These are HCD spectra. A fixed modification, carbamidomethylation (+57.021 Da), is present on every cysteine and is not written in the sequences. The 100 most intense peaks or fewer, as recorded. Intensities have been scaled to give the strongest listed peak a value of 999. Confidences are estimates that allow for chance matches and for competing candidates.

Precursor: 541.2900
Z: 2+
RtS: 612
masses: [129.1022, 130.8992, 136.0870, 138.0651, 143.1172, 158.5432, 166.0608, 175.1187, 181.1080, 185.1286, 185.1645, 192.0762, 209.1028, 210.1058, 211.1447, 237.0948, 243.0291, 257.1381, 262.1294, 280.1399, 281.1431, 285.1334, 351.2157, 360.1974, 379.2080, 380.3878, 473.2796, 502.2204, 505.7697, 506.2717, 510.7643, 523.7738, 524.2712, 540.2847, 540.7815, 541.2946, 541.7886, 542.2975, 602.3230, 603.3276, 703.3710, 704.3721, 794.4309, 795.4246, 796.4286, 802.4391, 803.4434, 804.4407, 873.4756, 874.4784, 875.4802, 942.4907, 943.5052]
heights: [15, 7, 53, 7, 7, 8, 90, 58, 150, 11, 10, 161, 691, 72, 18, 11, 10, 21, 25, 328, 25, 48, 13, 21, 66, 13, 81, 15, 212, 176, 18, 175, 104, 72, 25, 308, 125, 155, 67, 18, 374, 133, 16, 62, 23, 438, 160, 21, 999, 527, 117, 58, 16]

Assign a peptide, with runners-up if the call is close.
AHAVTQ[Deamidated]LANR, confident

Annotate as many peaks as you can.
175.1187 y1 | 181.1080 a2 | 185.1286 int LA | 209.1028 b2 | 210.1058 b2 iso1 | 262.1294 b3-18 | 280.1399 b3 | 281.1431 b3 iso1 | 351.2157 a4 | 360.1974 y3 | 379.2080 b4 | 473.2796 y4 | 505.7697 y9^2+ | 506.2717 y9^2+ iso1 | 602.3230 y5 | 603.3276 y5 iso1 | 703.3710 y6 | 704.3721 y6 iso1 | 802.4391 y7 | 803.4434 y7 iso1 | 804.4407 y7 iso2 | 873.4756 y8 | 874.4784 y8 iso1 | 875.4802 y8 iso2